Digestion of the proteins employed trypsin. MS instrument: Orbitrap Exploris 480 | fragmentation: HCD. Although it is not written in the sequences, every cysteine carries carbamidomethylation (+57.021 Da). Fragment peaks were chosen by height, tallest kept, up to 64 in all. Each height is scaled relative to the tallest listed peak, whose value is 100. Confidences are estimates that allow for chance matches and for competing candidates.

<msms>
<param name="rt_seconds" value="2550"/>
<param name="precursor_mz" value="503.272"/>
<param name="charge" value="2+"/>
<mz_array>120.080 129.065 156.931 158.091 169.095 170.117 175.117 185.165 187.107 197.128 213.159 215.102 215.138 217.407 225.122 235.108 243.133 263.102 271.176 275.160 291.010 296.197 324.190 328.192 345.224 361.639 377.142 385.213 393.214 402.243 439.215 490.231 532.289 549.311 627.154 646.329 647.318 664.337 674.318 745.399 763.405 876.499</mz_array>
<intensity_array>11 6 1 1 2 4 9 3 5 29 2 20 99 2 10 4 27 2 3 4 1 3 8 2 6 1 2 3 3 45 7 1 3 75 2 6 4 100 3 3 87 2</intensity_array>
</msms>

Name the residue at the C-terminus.
Residue: arginine (R).

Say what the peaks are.
| m/z | ion |
|---|---|
| 664.337 | y6 |
| 215.138 | a2 |
| 763.405 | y7 |
| 549.311 | y5 |
| 402.243 | y4 |
| 243.133 | b2 |
| 215.102 | internal-VD |
| 120.080 | immonium F |
| 225.122 | b2-H2O |
| 175.117 | y1 |
| 324.190 | b3-H2O |
| 439.215 | b4-H2O |
| 345.224 | y3 |
| 646.329 | y6-H2O |
| 187.107 | internal-VD-CO |
| 235.108 | internal-DF-CO |
| 275.160 | y5 2+ |
| 647.318 | y6-NH3 |
| 532.289 | y5-NH3 |
| 385.213 | y4-NH3 |
| 185.165 | internal-IV-CO |
| 271.176 | y2-NH3 |
| 745.399 | y7-H2O |
| 377.142 | internal-DFGG |
| 263.102 | internal-DF |
| 213.159 | internal-IV |
| 158.091 | y1-NH3 |

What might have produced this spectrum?
EIVDFGGLR
Confidence in the match: 0.99

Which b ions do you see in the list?
b2.

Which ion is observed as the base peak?
The ion y6 accounts for m/z 664.337: the last 6 residues (DFGGLR), charge 1+.